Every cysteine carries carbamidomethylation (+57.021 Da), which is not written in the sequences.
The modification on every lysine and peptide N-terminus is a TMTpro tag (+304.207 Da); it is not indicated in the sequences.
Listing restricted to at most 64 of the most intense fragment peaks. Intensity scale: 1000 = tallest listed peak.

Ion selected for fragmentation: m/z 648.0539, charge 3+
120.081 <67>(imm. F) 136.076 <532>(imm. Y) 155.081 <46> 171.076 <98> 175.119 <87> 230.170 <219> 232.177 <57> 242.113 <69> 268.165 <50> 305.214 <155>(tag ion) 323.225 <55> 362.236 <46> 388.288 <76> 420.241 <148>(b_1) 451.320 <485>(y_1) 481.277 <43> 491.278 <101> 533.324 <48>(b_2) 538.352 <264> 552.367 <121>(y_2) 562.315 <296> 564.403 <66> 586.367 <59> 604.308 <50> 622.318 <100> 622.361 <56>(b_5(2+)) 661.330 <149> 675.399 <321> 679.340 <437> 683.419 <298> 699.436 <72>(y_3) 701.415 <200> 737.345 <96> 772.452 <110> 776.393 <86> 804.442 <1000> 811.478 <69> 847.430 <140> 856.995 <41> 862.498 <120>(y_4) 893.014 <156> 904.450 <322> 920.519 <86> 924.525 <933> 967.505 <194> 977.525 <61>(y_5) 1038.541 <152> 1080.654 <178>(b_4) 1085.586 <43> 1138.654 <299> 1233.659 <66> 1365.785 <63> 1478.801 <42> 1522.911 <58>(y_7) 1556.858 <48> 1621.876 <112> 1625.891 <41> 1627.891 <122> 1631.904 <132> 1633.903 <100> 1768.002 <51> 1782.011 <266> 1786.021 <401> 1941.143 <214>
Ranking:
* DLKDYFTK (confidence 99%)
Elemental formula: C72[13C]21H147N13[15N]6O24 | Monoisotopic mass: 1941.1393 Da | Error: +0.3 ppm | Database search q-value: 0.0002 | Protein match: Heterogeneous nuclear ribonucleoprotein A/B (Hnrnpab, Q99020) | Order not fixed by the main ion series: none

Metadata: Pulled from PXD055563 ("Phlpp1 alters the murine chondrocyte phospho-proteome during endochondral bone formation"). The sample is from Mus musculus. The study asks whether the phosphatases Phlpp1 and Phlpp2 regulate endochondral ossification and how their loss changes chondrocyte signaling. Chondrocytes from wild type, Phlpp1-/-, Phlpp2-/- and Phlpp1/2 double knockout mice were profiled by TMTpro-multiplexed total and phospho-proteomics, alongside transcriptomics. Sample conditions: material: chondrocytes; extract: total protein (unenriched); fraction: 04. Digestion was done with trypsin. Analysis was carried out on Orbitrap Fusion Lumos.